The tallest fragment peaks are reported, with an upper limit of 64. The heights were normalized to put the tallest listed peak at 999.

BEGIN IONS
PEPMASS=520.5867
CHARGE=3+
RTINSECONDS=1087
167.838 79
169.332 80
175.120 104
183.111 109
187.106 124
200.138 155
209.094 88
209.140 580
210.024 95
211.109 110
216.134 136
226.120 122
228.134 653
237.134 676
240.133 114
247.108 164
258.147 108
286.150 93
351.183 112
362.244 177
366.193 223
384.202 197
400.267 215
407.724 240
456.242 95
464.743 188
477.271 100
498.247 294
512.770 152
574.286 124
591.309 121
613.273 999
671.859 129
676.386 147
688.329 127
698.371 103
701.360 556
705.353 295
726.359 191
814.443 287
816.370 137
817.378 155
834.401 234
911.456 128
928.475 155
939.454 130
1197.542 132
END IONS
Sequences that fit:
#1 HVFNDLENNDSKK (0.99)
Mods: none; Elemental formula: C66H102N20O24; Mass error: +0.4 ppm; Intensity explained: 49%; Bond coverage: 9 of 12; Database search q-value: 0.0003; Order taken from the database: H1-V2, S11-K13
Peak labels:
* 209.140 = a_2
* 216.134 = internal-SK
* 237.134 = b_2
* 362.244 = y_3
* 366.193 = b_3-H2O
* 384.202 = b_3
* 477.271 = y_4
* 498.247 = b_4
* 574.286 = y_5-NH3
* 591.309 = y_5
* 613.273 = b_5
* 688.329 = y_6-NH3
* 705.353 = y_6
* 726.359 = b_6
* 816.370 = y_7-H2O
* 817.378 = y_7-NH3
* 834.401 = y_7

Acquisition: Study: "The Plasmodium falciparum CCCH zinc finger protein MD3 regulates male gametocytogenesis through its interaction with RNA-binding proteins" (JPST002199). Experimental condition: organism: Plasmodium falciparum. Protein cleavage by trypsin. Tandem mass spectra were obtained by HCD.